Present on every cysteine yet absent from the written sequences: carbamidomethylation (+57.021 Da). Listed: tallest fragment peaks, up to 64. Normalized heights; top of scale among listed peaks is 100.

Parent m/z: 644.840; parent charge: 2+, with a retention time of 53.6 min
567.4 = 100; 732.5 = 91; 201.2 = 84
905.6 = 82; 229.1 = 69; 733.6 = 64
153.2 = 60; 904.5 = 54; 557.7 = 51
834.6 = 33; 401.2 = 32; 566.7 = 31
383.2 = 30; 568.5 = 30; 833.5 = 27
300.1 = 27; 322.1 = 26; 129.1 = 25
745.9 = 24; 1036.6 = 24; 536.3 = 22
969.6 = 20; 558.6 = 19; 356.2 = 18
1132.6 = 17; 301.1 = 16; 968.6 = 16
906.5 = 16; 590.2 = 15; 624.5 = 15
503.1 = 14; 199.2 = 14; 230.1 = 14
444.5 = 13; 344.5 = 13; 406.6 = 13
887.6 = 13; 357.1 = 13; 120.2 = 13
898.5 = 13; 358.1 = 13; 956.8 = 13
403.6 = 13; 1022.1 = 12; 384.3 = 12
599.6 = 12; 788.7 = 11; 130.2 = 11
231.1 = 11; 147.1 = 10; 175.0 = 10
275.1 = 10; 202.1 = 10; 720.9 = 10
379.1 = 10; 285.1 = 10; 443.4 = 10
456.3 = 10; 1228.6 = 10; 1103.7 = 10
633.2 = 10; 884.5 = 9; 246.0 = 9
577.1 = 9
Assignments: F immonium (120.2); a2 or y1-H2O (129.1); y1 (147.1); y2-NH3 (201.2); b5 (456.3); y5 (536.3); y11²⁺ (566.7); y7 (732.5); y8 (833.5); y9 (904.5); y11 (1132.6)
Shortlist:
1) GVPMATPVFNGAK [almost certain]
Modifications: none
Elemental formula: C58H93N15O16S
Calculated monoisotopic mass: 1287.6645 Da
Matched intensity: 25%
Cleavages seen: 6 of 12
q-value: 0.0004
Protein match: DNA-directed RNA polymerase subunit beta (rpoB, A9W8N8)
Location: 1195-1207
Precursor neutral mass: 1287.665 Da
Stretches of unproven order: G1-V2, P3-M4, P7-V8, F9-A12

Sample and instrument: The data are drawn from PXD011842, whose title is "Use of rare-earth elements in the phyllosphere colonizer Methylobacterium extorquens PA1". Species sampled: Methylorubrum extorquens PA1. The sample: strain: PA1; material: bacterial cells. Enzyme: trypsin. The peptide ions were fragmented by HCD; the mass spectrometer was Orbitrap Fusion. The fragment scans are low resolution (about ±0.5 m/z).